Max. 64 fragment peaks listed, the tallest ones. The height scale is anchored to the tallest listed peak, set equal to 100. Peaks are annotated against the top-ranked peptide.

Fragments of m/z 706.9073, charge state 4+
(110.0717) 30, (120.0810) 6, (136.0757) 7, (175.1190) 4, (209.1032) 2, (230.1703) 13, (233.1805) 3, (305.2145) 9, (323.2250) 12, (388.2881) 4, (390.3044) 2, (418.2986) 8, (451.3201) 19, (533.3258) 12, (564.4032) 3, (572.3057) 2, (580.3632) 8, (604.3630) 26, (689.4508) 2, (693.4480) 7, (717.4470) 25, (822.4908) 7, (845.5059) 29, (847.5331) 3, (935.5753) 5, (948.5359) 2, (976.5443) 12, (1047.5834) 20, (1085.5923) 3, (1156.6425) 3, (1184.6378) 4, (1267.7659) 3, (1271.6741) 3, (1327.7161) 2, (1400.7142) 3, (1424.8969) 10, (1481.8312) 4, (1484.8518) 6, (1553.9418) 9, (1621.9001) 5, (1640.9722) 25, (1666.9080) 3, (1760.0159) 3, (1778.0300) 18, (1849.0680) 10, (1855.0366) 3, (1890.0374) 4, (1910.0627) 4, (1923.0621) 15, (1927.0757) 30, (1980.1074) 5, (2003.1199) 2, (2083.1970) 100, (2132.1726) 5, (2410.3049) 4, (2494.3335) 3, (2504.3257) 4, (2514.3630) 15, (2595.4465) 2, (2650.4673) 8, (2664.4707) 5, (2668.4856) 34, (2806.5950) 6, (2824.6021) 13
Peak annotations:
| m/z | ion |
|---|---|
| 451.3201 | y1 +K(tmtpro) |
| 580.3632 | y2 +E |
| 693.4480 | y3 +L |
| 822.4908 | y4 +E |
| 935.5753 | y5 +L |
| 1424.8969 | y7 +GK(tmtpro) |
| 1553.9418 | y8 +E |
| 1640.9722 | y9 +S |
| 1778.0300 | y10 +H |
| 1849.0680 | y11 +A |
| 1980.1074 | y12 +M |
| 418.2986 | b1 +(tmtpro)-L |
| 533.3258 | b2 +D |
| 604.3630 | b3 +A |
| 717.4470 | b4 +L |
| 845.5059 | b5 +Q |
| 976.5443 | b6 +M |
| 1047.5834 | b7 +A |
| 1184.6378 | b8 +H |
| 1271.6741 | b9 +S |
| 1400.7142 | b10 +E |
| 1890.0374 | b12 +GK(tmtpro) |
| 2003.1199 | b13 +L |
| 2132.1726 | b14 +E |
| 1760.0159 | y10-H2O |
| 390.3044 | a1 |
| 689.4508 | a4 |
| 1156.6425 | a8 |
| 2824.6021 | p |
| 209.1032 | internal-AH |
| 110.0717 | immonium H |
| 305.2145 | cleaved tag |
Putative peptide: (tmtpro)-LDALQMAHSEGK(tmtpro)LELEK(tmtpro)
Reliability: 99%
Other candidates: nothing close
Molecular formula: C106[13C]21H213N25[15N]6O37S | Calculated monoisotopic mass: 2823.5986 Da | Explained intensity: 52% | Cleavages seen: 15 of 16 | Order not shown by the fragments: G11-K12

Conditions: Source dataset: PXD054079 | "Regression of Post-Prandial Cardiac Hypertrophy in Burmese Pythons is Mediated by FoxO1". Sample: Python bivittatus. Recorded for this sample: material: heart ventricle tissue; mixed: pooled feeding timepoints (TMT multiplex). Proteolytic enzyme: trypsin. The mass spectrometer used for acquisition was Q Exactive HF-X. Fragment m/z values are singly charged equivalents where a charge could be assigned, and as recorded otherwise.